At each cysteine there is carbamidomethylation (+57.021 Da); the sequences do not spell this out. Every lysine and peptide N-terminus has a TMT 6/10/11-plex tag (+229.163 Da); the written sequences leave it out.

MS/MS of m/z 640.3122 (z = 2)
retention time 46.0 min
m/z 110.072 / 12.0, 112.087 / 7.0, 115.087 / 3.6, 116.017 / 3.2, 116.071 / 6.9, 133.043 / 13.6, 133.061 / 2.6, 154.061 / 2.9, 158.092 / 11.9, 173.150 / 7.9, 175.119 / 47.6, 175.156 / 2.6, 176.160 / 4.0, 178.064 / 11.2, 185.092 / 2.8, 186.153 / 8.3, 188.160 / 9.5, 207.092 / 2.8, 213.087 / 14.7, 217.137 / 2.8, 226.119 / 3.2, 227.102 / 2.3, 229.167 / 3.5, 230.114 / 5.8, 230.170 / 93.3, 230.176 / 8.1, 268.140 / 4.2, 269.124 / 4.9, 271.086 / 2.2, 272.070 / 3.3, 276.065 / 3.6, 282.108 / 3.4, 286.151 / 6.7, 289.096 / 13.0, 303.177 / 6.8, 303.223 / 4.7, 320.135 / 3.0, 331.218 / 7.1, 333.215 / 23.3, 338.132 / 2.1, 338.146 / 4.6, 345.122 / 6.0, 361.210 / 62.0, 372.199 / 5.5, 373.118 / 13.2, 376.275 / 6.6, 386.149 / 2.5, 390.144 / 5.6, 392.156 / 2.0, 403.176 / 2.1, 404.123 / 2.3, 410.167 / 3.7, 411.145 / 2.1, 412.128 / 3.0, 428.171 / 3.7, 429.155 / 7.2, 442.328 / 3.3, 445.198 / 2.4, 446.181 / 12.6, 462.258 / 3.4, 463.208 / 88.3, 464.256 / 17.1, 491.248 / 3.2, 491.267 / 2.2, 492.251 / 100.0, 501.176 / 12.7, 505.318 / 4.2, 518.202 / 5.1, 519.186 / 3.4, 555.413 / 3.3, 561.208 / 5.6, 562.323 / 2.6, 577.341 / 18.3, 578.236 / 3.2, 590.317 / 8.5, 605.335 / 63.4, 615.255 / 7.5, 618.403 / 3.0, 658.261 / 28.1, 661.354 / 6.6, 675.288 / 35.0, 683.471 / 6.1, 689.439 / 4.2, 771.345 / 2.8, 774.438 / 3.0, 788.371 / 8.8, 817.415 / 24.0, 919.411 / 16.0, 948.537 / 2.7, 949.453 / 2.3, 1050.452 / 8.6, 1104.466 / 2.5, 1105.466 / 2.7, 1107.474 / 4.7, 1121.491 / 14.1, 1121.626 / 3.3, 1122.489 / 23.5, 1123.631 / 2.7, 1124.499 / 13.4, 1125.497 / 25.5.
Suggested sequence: MMIPDCQR
Match confidence: 99%
Other contenders: nothing close
Monoisotopic mass: 1278.6086 Da; Share of listed intensity explained: 68%; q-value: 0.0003; Protein's organism: Homo sapiens; Observed mass: 1278.610 Da; Order not fixed by the main ion series: none
Assigned peaks:
- 112.087: immonium R-NH3
- 133.043: immonium C(cam)
- 158.092: y1-NH3+
- 175.119: y1+
- 185.092: internal-PD-CO
- 213.087: internal-PD
- 230.170: cleaved tag
- 276.065: internal-DC
- 286.151: y2-NH3+
- 289.096: internal-CQ
- 303.177: y2+
- 333.215: a1+
- 338.146: y5++
- 361.210: b1+
- 373.118: internal-PDC
- 404.123: internal-DCQ
- 445.198: y3-H2O+
- 446.181: y3-NH3+
- 463.208: y3+
- 464.256: a2+
- 492.251: b2+
- 501.176: internal-PDCQ
- 561.208: y4-NH3+
- 577.341: a3+
- 578.236: y4+
- 605.335: b3+
- 658.261: y5-NH3+
- 675.288: y5+
- 771.345: y6-NH3+
- 788.371: y6+
- 817.415: b5+
- 919.411: y7+

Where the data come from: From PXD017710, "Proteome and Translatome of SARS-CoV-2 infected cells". Sample: Homo sapiens. Conditions of this sample: run type: fraction series; material: cells; fraction: 5. The peptides result from digestion with trypsin. Mass spectrometer Q Exactive HF, fragmentation HCD.